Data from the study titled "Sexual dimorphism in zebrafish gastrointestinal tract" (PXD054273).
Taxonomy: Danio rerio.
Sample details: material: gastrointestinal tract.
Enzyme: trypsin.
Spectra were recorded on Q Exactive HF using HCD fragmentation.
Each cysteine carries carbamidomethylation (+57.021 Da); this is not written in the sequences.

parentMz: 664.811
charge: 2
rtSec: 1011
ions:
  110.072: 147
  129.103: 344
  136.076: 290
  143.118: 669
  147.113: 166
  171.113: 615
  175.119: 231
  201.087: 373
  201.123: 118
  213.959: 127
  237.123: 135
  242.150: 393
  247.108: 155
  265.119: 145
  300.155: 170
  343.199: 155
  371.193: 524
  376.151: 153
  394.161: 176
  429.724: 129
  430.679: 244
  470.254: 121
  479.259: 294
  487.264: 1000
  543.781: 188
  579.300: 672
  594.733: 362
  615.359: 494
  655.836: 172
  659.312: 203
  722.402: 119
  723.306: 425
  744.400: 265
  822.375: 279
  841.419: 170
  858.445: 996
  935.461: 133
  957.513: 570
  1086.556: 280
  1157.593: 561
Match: YTELVGQM[+15.9949]TDR
Posterior probability: 0.99
Lower-ranked matches: none in contention
Mods: oxidation on M8
Bond coverage: 5 of 10
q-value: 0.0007
Protein: Desmoplakin-A (dspa, A0A8M2BID5)
Position in protein: 894-904
Order not fixed by the main ion series: Y1-T2, G6-D10
Labelled peaks: 136.076 -> Y immonium, 175.119 -> y1, 237.123 -> a2, 247.108 -> b2-H2O, 265.119 -> b2, 376.151 -> b3-H2O, 394.161 -> b3, 659.312 -> y6-CH4SO, 723.306 -> y6, 822.375 -> y7, 935.461 -> y8